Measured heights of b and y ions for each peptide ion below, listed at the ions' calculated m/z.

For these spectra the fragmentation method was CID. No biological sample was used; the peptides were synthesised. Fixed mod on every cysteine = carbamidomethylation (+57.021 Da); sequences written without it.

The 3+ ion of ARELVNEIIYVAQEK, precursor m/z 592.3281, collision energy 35
202.611;0.01 <y3++>
228.146;0.02 <b2>
238.129;0.01 <y4++>
276.155;0.04 <y2>
285.174;0.01 <b5++>
287.663;0.01 <y5++>
342.195;0.02 <b6++>
357.188;0.04 <b3>
369.195;0.17 <y6++>
404.214;0.33 <y3>
406.717;0.14 <b7++>
425.737;0.34 <y7++>
463.259;0.48 <b8++>
470.272;0.08 <b4>
475.251;0.42 <y4>
482.279;0.07 <y8++>
519.801;1.00 <b9++>
546.800;0.02 <y9++>
569.341;0.06 <b5>
574.320;0.54 <y5>
601.332;0.19 <b10++>
650.867;0.48 <b11++>
653.356;0.01 <y11++>
683.383;0.05 <b6>
686.385;0.61 <b12++>
737.383;0.98 <y6>
750.414;0.14 <b13++>
774.419;0.03 <y13++>
812.426;0.27 <b7>
814.936;0.10 <b14++>
850.467;0.61 <y7>
852.470;0.10 <y14++>
925.510;0.39 <b8>
963.551;0.04 <y8>
1038.594;0.14 <b9>
1092.594;0.01 <y9>
1201.658;0.01 <b10>
1206.636;0.01 <y10>
1300.726;0.01 <b11>

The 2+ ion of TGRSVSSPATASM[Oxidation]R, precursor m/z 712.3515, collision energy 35
315.178;0.60 <b3>
322.154;0.04 <y2>
338.175;0.04 <b7++>
375.184;0.01 <y7++>
402.210;0.55 <b4>
409.186;0.12 <y3>
418.700;0.06 <y8++>
462.216;0.04 <y9++>
480.223;0.26 <y4>
501.278;0.21 <b5>
551.778;0.09 <b12++>
581.271;0.28 <y5>
588.310;0.31 <b6>
625.296;0.20 <b13++>
633.317;0.43 <y12++>
652.308;0.50 <y6>
675.342;1.00 <b7>
749.361;0.80 <y7>
772.395;0.19 <b8>
836.393;0.35 <y8>
843.432;0.45 <b9>
923.425;0.70 <y9>
944.480;0.31 <b10>
1015.517;0.71 <b11>
1022.494;0.64 <y10>
1102.549;0.40 <b12>
1109.526;0.96 <y11>
1249.584;0.43 <b13>

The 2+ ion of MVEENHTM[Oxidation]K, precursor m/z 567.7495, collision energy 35
231.116;0.25 <b2>
266.631;0.01 <y4++>
294.148;0.07 <y2>
323.652;0.01 <y5++>
360.159;0.09 <b3>
370.655;0.01 <b6++>
388.174;0.01 <y6++>
395.196;0.18 <y3>
421.179;0.08 <b7++>
452.695;0.45 <y7++>
489.201;0.08 <b4>
494.697;0.02 <b8++>
502.229;0.27 <y8++>
532.255;0.12 <y4>
603.244;0.03 <b5>
646.298;0.26 <y5>
740.303;0.21 <b6>
775.340;0.36 <y6>
841.351;0.18 <b7>
904.383;1.00 <y7>
988.386;0.13 <b8>
1003.451;0.11 <y8>

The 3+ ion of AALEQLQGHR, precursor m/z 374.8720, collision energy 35
143.081;0.06 <b2>
175.119;0.02 <y1>
185.103;0.01 <y3++>
249.133;0.01 <y4++>
256.166;0.02 <b3>
305.675;0.01 <y5++>
312.178;0.01 <y2>
369.199;0.03 <y3>
369.704;0.01 <y6++>
385.208;0.01 <b4>
434.225;0.13 <y7++>
490.767;1.00 <y8++>
497.258;0.01 <y4>
513.267;0.01 <b5>
526.286;0.11 <y9++>
610.342;0.01 <y5>
626.351;0.01 <b6>
738.401;0.01 <y6>
754.409;0.01 <b7>

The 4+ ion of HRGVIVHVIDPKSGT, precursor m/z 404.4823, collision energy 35
120.066;0.01 <y1>
147.587;0.01 <b2++>
176.098;0.01 <b3++>
177.087;0.01 <y2>
221.475;0.01 <b6+++>
245.137;0.03 <y5++>
264.119;0.01 <y3>
267.161;0.07 <b7+++>
282.174;0.01 <b5++>
294.167;0.01 <b2>
300.184;0.13 <b8+++>
302.650;0.01 <y6++>
318.507;0.01 <y9+++>
331.708;0.04 <b6++>
337.879;0.12 <b9+++>
359.193;0.03 <y7++>
376.221;1.00 <b10+++>
389.224;0.14 <y11+++>
392.214;0.04 <y4>
400.238;0.01 <b7++>
408.572;0.01 <b11+++>
422.247;0.01 <y12+++>
441.254;0.01 <y13+++>
449.772;0.55 <b8++>
450.257;0.55 <b4>
451.270;0.02 <b12+++>
477.256;0.01 <y9++>
489.267;0.46 <y5>
493.288;0.01 <y14+++>
499.288;0.04 <b14+++>
526.790;0.01 <y10++>
563.828;0.14 <b10++>
583.332;0.01 <y11++>
604.294;0.19 <y6>
612.354;0.01 <b11++>
632.867;0.01 <y12++>
661.377;0.01 <y13++>
662.410;0.13 <b6>
676.401;0.01 <b12++>
717.378;0.07 <y7>
748.428;0.01 <b14++>
799.469;0.01 <b7>
816.446;0.01 <y8>
953.505;0.01 <y9>
1011.621;0.01 <b9>

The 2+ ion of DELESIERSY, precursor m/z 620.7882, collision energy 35
182.081;0.11 <y1>
245.077;0.36 <b2>
269.113;0.44 <y2>
334.174;0.01 <y5++>
358.161;0.29 <b3>
377.690;0.01 <y6++>
425.214;0.45 <y3>
442.211;0.02 <y7++>
487.203;0.66 <b4>
498.753;0.27 <y8++>
530.251;0.39 <b9++>
554.257;0.93 <y4>
563.275;0.03 <y9++>
574.235;0.17 <b5>
667.341;0.30 <y5>
687.320;0.18 <b6>
754.373;1.00 <y6>
816.362;0.17 <b7>
883.416;0.52 <y7>
972.463;0.85 <b8>
996.500;0.23 <y8>
1059.495;0.53 <b9>
1125.542;0.01 <y9>

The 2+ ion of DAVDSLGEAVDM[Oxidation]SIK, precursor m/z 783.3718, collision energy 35
260.197;0.01 <y2>
286.140;0.05 <b3>
347.229;0.07 <y3>
390.202;0.01 <y7++>
401.167;0.05 <b4>
454.723;0.01 <y8++>
488.199;0.05 <b5>
494.264;0.11 <y4>
539.776;0.01 <y10++>
583.292;0.20 <y11++>
601.283;0.19 <b6>
609.291;0.53 <y5>
640.806;0.08 <y12++>
658.304;0.09 <b7>
690.340;0.11 <y13++>
708.360;0.26 <y6>
725.858;0.02 <y14++>
787.347;0.01 <b8>
858.384;0.21 <b9>
908.439;0.16 <y8>
957.452;0.27 <b10>
965.461;1.00 <y9>
1072.479;0.06 <b11>
1078.545;0.14 <y10>
1165.577;0.13 <y11>
1219.515;0.09 <b12>
1280.604;0.18 <y12>
1306.547;0.03 <b13>
1379.672;0.01 <y13>
1419.631;0.09 <b14>

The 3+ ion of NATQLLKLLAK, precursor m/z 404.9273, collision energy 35
147.113;0.01 <y1>
166.121;0.01 <y3++>
186.087;0.13 <b2>
218.150;0.02 <y2>
222.663;0.01 <y4++>
286.710;0.05 <y5++>
287.135;0.05 <b3>
331.234;0.03 <y3>
343.252;0.08 <y6++>
385.232;0.05 <b7++>
399.794;0.01 <y7++>
415.194;0.01 <b4>
444.318;0.06 <y4>
463.823;0.07 <y8++>
498.316;0.01 <b9++>
514.347;1.00 <y9++>
528.278;0.01 <b5>
533.835;0.01 <b10++>
549.866;0.21 <y10++>
572.413;0.01 <y5>
641.362;0.01 <b6>
685.497;0.01 <y6>
769.457;0.01 <b7>
798.581;0.01 <y7>
882.541;0.01 <b8>
926.640;0.01 <y8>

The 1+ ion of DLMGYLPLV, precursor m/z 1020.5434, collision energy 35
328.223;0.05 <y3>
360.159;0.01 <b3>
417.180;0.01 <b4>
441.307;0.09 <y4>
580.244;0.13 <b5>
604.370;0.01 <y5>
661.392;0.05 <y6>
693.328;1.00 <b6>
790.380;0.05 <b7>
792.432;0.05 <y7>
903.464;0.34 <b8>
905.516;0.01 <y8>

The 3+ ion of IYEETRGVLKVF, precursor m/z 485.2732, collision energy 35
166.086;0.02 <y1>
197.128;0.01 <y3++>
265.155;0.01 <y2>
277.155;0.08 <b2>
303.205;0.01 <y5++>
393.250;0.01 <y3>
396.698;0.01 <b6++>
406.197;0.01 <b3>
409.766;0.01 <y7++>
425.209;0.01 <b7++>
460.290;0.07 <y8++>
474.743;0.01 <b8++>
506.334;0.03 <y4>
524.811;0.04 <y9++>
531.285;0.01 <b9++>
535.240;0.01 <b4>
589.332;1.00 <y10++>
595.332;0.01 <b10++>
605.402;0.01 <y5>
636.288;0.01 <b5>
644.867;0.05 <b11++>
662.424;0.02 <y6>
670.864;0.43 <y11++>
792.389;0.01 <b6>
818.525;0.01 <y7>
849.410;0.01 <b7>
919.572;0.01 <y8>
948.479;0.01 <b8>
1048.615;0.01 <y9>
1061.563;0.01 <b9>

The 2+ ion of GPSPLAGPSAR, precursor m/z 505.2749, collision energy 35
155.081;0.03 <b2>
175.119;0.01 <y1>
242.114;0.16 <b3>
246.156;0.01 <y2>
333.188;0.01 <y3>
336.195;0.01 <y7++>
339.166;0.02 <b4>
384.722;1.00 <y8++>
428.238;0.27 <y9++>
430.241;0.13 <y4>
452.250;0.10 <b5>
476.764;0.03 <y10++>
487.262;0.63 <y5>
523.287;0.24 <b6>
558.299;0.36 <y6>
580.309;0.07 <b7>
671.383;0.07 <y7>
677.362;0.01 <b8>
764.394;0.01 <b9>
768.436;0.56 <y8>
835.431;0.01 <b10>
855.468;0.11 <y9>
952.521;0.01 <y10>

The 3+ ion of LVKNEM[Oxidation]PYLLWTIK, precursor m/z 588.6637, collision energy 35
171.131;0.01 <b3++>
181.126;0.01 <y3++>
213.160;0.08 <b2>
228.152;0.01 <b4++>
260.197;0.01 <y2>
274.166;0.01 <y4++>
330.708;0.01 <y5++>
341.255;0.01 <b3>
361.245;0.03 <y3>
366.191;0.11 <b6++>
387.250;0.01 <y6++>
414.718;0.02 <b7++>
455.298;0.06 <b4>
496.250;0.17 <b8++>
517.308;0.42 <y8++>
547.324;0.12 <y4>
552.792;0.10 <b9++>
584.340;0.01 <b5>
609.334;0.05 <b10++>
655.347;0.01 <y10++>
660.408;0.22 <y5>
702.373;0.03 <b11++>
712.368;0.01 <y11++>
731.376;0.17 <b6>
752.897;0.04 <b12++>
773.492;0.27 <y6>
776.416;1.00 <y12++>
809.439;0.02 <b13++>
825.950;0.10 <y13++>
828.428;0.01 <b7>
936.555;0.04 <y7>
991.492;0.01 <b8>
1033.608;0.16 <y8>
1104.576;0.01 <b9>
1180.643;0.01 <y9>
1217.660;0.01 <b10>

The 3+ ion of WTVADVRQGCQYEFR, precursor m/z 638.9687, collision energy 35
226.119;0.01 <y3++>
288.134;0.10 <b2>
307.650;0.01 <y4++>
322.187;0.04 <y2>
371.680;0.02 <y5++>
387.203;0.02 <b3>
414.722;0.01 <b7++>
451.230;0.03 <y3>
451.695;0.03 <y6++>
458.240;0.04 <b4>
480.206;0.02 <y7++>
507.262;0.01 <b9++>
544.235;0.05 <y8++>
573.267;0.06 <b5>
587.277;0.03 <b10++>
614.293;0.06 <y4>
622.285;0.25 <y9++>
651.306;0.01 <b11++>
671.820;0.37 <y10++>
672.335;0.37 <b6>
729.333;0.15 <y11++>
732.838;0.01 <b12++>
742.352;0.06 <y5>
764.852;0.47 <y12++>
797.359;0.02 <b13++>
814.386;1.00 <y13++>
828.436;0.02 <b7>
864.910;0.18 <y14++>
870.894;0.05 <b14++>
902.383;0.02 <y6>
956.495;0.01 <b8>
959.404;0.02 <y7>
1013.516;0.01 <b9>
1087.463;0.01 <y8>
1173.547;0.01 <b10>